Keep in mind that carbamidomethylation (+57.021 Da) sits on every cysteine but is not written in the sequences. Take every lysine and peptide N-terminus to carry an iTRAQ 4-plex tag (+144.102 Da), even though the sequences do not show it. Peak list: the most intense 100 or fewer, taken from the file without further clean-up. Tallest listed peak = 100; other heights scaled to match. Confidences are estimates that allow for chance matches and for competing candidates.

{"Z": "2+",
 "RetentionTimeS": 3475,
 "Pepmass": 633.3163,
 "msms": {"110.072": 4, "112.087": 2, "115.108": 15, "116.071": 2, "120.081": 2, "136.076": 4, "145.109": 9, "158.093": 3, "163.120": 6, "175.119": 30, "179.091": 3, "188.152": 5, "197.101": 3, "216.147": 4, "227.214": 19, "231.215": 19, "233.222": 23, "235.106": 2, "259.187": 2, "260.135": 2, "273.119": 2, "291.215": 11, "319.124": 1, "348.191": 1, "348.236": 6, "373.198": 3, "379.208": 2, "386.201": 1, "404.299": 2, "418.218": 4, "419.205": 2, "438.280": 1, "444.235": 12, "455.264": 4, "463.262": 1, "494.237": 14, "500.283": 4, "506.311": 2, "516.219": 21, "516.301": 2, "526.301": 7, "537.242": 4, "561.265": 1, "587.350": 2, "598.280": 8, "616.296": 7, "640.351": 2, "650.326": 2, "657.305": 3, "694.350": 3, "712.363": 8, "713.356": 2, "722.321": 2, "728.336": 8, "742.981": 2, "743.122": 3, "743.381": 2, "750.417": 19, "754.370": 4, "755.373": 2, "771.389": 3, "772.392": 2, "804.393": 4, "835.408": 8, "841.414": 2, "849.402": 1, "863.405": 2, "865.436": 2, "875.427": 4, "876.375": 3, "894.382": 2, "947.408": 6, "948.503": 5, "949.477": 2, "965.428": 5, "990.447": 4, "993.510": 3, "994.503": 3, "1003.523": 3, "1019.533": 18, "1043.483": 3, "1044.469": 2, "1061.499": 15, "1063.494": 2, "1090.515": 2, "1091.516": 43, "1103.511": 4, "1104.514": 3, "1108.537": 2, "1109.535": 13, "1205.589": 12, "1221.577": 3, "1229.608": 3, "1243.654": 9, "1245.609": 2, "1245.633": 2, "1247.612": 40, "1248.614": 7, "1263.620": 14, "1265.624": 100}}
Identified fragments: y1 +R 175.119 | y5 587.350 | y6 +Y 750.417 | b1 +A 216.147 | b2 +Y 379.208 | b3 +D[Cation:Na] 516.219 | b6 +YAL 863.405 | b8 +ID 1091.516 | y1-17 158.093 | y2-17 273.119 | y3-17 386.201 | a1 188.152 | a6 835.408 | parent 1265.624 | int YAL 348.191 | immonium R-17 112.087 | immonium Y 136.076 | cleaved tag 145.109 | reporter 115.108
Best hit: AYDYALIDR + a sodium ion in place of a proton (+21.982 Da) (site open)
Confidence: fairly confident
Runners-up: none in contention
From protein: Small ribosomal subunit protein uS10 (rpsJ, P48851) | Organism: Neisseria gonorrhoeae

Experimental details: This one is from Neisseria gonorrhoeae. The study compares the whole-cell proteomes of three extended-spectrum cephalosporin-resistant Neisseria gonorrhoeae clinical isolates with the susceptible reference strain ATCC 49226 to explore resistance mechanisms. All four strains were labelled with iTRAQ 4plex, mixed, and fractionated by high-pH reversed-phase chromatography before low-pH nano-LC-MS/MS. The sample: material: cells; medium: GC agar; time: 20 h growth; extract: whole-cell lysate, tryptic peptides; itraq channels: reference strain ATCC 49226 (114) and three cephalosporin-resistant clinical isolates (115, 116, 117). Proteolysis: trypsin. Mass spectrometer used: Q Exactive.